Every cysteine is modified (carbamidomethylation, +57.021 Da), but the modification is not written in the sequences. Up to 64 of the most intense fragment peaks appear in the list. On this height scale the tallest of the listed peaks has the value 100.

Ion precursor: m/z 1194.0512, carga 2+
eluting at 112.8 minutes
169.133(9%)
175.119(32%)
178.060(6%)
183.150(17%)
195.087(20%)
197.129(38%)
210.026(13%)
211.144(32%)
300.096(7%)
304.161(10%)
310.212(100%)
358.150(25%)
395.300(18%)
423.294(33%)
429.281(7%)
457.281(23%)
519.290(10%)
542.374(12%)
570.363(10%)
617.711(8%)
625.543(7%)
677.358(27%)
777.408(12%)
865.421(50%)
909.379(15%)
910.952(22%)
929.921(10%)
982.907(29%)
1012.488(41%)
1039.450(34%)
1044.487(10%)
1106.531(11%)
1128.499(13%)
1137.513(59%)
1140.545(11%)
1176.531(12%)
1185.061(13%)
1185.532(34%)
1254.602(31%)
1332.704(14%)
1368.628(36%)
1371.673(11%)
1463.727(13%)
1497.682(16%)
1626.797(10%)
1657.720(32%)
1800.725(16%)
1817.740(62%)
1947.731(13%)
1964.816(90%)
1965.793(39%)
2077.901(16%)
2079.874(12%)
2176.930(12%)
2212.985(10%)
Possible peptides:
- IPVIFCCENNQFGMGTSKER [confident]
Calculated monoisotopic mass: 2386.0868 Da | Error: +0.4 ppm | Intensity explained: 78% | Bond coverage: 16 of 19 | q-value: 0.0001 | Order not shown by the fragments: G13-M14, G15-T16, S17-K18
Ions assigned: 175.119 (y1 +R), 304.161 (y2 +E), 519.290 (y4 +SK), 677.358 (y6 +GT), 865.421 (y8 +GM), 1012.488 (y9 +F), 1140.545 (y10 +Q), 1254.602 (y11 +N), 1368.628 (y12 +N), 1497.682 (y13 +E), 1657.720 (y14 +C), 1817.740 (y15 +C), 909.379 (y15(2+)), 1964.816 (y16 +F), 982.907 (y16(2+)), 2077.901 (y17 +I), 1039.450 (y17(2+)), 2176.930 (y18 +V), 1137.513 (y19(2+) +P), 211.144 (b2 +IP), 310.212 (b3 +V), 423.294 (b4 +I), 570.363 (b5 +F), 2212.985 (b19), 1800.725 (y15-NH3), 1128.499 (y19-H2O(2+)), 183.150 (a2), 395.300 (a4), 542.374 (a5), 1185.061 (prec-H2O(2+)), 1185.532 (prec-NH3(2+)), 169.133 (int PV-CO), 197.129 (int PV), 457.281 (int PVIF)

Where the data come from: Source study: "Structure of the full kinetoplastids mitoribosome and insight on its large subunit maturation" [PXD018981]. The study covers Leishmania tarentolae and Trypanosoma cruzi cruzi. The protease here was trypsin. Instrument of acquisition: Q Exactive.